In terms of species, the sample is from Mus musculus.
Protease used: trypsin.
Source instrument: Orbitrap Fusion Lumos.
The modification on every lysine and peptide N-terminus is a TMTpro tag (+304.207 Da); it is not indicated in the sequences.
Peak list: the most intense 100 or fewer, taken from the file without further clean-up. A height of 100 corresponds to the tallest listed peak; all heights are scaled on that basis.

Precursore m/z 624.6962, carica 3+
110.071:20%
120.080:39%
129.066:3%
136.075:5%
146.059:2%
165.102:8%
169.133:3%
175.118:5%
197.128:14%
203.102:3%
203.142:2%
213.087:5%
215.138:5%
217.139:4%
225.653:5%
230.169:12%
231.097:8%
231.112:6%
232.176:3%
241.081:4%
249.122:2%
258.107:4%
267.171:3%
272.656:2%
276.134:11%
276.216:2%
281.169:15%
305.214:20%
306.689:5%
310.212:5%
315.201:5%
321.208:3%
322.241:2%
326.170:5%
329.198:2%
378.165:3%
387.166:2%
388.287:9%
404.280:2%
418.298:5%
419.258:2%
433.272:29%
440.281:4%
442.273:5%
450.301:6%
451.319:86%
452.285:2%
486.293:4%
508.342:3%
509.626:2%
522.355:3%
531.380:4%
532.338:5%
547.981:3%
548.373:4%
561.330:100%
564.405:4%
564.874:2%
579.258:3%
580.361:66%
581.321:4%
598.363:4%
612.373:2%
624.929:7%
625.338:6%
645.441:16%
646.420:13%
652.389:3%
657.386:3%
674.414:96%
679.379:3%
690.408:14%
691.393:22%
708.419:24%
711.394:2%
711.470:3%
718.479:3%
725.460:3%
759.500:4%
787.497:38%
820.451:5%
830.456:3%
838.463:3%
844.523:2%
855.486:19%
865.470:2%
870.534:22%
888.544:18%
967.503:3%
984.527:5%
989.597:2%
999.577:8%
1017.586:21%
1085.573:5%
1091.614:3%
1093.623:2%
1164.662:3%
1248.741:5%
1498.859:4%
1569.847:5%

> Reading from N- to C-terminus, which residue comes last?
K (lysine).

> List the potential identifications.
#1 QQILTEFQEK: 0.99

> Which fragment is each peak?
  120.080 immonium F
  197.128 internal LT-18
  203.102 internal TE-28
  213.087 internal TE-18
  215.138 internal LT
  231.097 internal TE
  258.107 internal QE
  276.134 internal FQ
  305.214 tag ion
  378.165 internal TEF
  433.272 b1
  451.319 y1
  561.330 b2
  580.361 y2
  646.420 a3
  657.386 b3-17
  674.414 b3
  690.408 y3-18
  691.393 y3-17
  708.419 y3
  711.394 y9-18(2+)
  759.500 a4
  787.497 b4
  838.463 y4-17
  855.486 y4
  870.534 b5-18
  888.544 b5
  967.503 y5-17
  984.527 y5
  989.597 a6
  999.577 b6-18
  1017.586 b6
  1085.573 y6
  1164.662 b7

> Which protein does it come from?
Serine protease inhibitor A3N (Serpina3n, Q91WP6), residues 145 to 154.